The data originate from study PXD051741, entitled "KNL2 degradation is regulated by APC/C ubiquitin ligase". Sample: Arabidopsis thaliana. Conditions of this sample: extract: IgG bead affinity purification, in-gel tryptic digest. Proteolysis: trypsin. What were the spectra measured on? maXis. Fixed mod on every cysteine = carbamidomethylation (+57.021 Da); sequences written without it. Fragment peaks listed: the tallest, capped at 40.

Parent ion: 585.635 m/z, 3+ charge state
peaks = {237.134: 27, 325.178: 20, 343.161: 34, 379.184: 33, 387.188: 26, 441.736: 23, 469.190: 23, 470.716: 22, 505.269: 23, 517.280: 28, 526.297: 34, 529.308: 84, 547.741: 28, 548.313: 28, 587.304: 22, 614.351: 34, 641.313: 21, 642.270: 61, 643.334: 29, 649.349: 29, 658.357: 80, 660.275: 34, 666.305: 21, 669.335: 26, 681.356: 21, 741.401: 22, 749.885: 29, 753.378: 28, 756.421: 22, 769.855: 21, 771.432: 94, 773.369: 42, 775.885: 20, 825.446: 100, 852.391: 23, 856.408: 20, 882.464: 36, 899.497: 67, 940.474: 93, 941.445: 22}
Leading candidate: EKDTADPVQIEPERK
Confidence in the match: fairly high, 90%
Explained intensity: 38%; Backbone bonds with an ion: 5 of 14; Stretches of unproven order: E1-D6, P7-V8, P12-K15
Fragment matches:
y6 771.432
y4 529.308
y5 658.357
y7 899.497
b6-H2O 642.270
y7-NH3 882.464
b6 660.275
y9^2 548.313
y7-NH3^2 441.736
y5-NH3 641.313
b8 856.408